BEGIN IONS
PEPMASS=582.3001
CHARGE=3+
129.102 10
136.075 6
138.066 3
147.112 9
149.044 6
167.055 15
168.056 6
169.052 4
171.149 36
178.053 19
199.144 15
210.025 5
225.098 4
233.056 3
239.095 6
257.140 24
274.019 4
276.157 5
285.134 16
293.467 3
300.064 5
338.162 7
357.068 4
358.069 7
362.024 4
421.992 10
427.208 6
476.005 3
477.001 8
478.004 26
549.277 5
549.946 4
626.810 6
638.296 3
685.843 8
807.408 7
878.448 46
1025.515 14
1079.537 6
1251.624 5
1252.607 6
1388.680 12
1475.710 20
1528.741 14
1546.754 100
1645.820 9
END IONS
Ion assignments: {"1546.75": "y13", "171.15": "a2", "1475.71": "y12", "199.14": "b2", "1528.74": "y13-H2O", "1388.68": "y11", "129.10": "y1-H2O", "1645.82": "y14", "147.11": "y1", "685.84": "y11-H2O++", "1079.54": "y8", "276.16": "y2", "1251.62": "y10", "549.28": "y14+++", "225.10": "int SH"}
Candidate: VVASHTAIFREEEEK
P(correct): 99%
Also possible: nothing close
Precursor mass error: -0.4 ppm; Explained intensity: 47%; Cleavages seen: 8 of 14; Observed mass: 1743.878 Da; Order taken from the database: T6-A7, I8-E13

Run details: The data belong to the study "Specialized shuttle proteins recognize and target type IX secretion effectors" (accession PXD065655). Derived from Flavobacterium johnsoniae. Conditions of this sample: strain: CJ1827 (streptomycin-resistant derivative of ATCC 17061); material: cell lysate; medium: Casitone Yeast Extract (CYE); extract: anti-GFP co-immunoprecipitation after DSSO cross-linking. The protein sample was treated with trypsin for digestion. These spectra were measured on Q Exactive Plus. Charge deconvolution was applied to those fragments whose charge was readable.